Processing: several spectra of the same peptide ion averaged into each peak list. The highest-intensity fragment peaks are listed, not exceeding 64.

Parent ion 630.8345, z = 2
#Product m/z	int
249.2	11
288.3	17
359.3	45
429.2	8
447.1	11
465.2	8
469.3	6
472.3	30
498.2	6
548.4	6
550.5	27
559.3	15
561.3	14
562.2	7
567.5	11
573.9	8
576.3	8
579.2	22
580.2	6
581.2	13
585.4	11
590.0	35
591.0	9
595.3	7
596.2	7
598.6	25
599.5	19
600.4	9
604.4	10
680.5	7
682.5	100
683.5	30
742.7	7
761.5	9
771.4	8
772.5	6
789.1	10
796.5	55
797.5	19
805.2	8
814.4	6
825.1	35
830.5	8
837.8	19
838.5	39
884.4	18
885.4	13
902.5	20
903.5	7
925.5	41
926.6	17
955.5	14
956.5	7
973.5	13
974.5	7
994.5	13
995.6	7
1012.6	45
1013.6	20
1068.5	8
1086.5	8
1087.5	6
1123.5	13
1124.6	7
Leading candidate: M[Oxidation]TSENPLLALR (99%)
Modified residues: oxidation on M1
Molecular formula: C53H93N15O18S
Monoisotopic mass: 1259.6544 Da
Matched intensity: 58%
Backbone bonds with an ion: 9 of 10
Protein: Bifunctional chorismate mutase/prephenate dehydratase (pheA, P0A9J8)
Residues: 1-11
Organism: Escherichia coli
Residues whose order the peaks leave open: M1-T2
Marked peaks:
288.3  y2
359.3  y3
472.3  y4
585.4  y5
682.5  y6
796.5  y7
925.5  y8
1012.6  y9
249.2  b2
465.2  b4
579.2  b5
902.5  b8
973.5  b9
1086.5  b10
548.4  y10-H2O++
447.1  b4-H2O
561.3  b5-H2O
771.4  b7-H2O
884.4  b8-H2O
955.5  b9-H2O
1068.5  b10-H2O
580.2  b5 iso1
683.5  y6 iso1
797.5  y7 iso1
903.5  b8 iso1
926.6  y8 iso1
974.5  b9 iso1
1013.6  y9 iso1
1087.5  b10 iso1

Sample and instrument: The sample under study is from Escherichia coli. Acquired with CID fragmentation. Expect fragment mass errors of up to 0.5 m/z.